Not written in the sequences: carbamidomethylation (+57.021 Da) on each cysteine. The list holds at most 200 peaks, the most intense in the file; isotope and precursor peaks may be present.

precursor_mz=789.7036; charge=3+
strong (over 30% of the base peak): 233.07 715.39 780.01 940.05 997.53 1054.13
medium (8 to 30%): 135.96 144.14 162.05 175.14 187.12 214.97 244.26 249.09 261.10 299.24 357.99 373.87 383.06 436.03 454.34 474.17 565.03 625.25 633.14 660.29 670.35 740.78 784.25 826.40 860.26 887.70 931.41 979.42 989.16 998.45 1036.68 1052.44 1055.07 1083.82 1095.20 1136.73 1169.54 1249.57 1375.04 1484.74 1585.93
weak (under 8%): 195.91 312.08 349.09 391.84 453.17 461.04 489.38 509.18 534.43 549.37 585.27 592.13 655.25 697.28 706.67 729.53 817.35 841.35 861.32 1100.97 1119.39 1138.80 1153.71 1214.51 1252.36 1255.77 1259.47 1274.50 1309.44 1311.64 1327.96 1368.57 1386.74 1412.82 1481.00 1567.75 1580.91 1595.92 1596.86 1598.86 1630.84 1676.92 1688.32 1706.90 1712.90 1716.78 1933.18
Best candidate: [Acetyl]-AFLDCCEYITQLRQQHSR - probable, 85%
Theoretical neutral mass: 2366.0896 Da
Mass error: -0.3 ppm
Matched intensity: 44%
Backbone bonds with an ion: 10 of 17
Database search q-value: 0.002
Source protein: Complement C3 (C3, Q2UVX4)
Position in protein: 721-738
Organism: Bos taurus
Precursor neutral mass: 2366.089 Da
Ions assigned: 175.14 y1 +R | 655.25 y5 | 1052.44 y8 +QLR | 1153.71 y9 +T | 715.39 y11 2+ +YI | 780.01 y12 2+ +E | 860.26 y13 2+ +C | 940.05 y14 2+ +C | 997.53 y15 2+ +D | 1054.13 y16 2+ +L | 261.10 b2 +[Acetyl]-AF | 489.38 b4 +LD | 1214.51 b9 | 1712.90 b13 | 509.18 y4-H2O | 1249.57 y10-NH3 | 233.07 a2 | 931.41 y14-NH3 2+ or y14-H2O 2+ | 135.96 immonium Y

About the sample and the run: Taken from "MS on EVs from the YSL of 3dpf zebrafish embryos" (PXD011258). Organism of origin: Danio rerio. Protease for the digest: trypsin. The peptide ions were fragmented by HCD; the mass spectrometer was LTQ Orbitrap. MS2 resolution: low (0.5 m/z tolerance).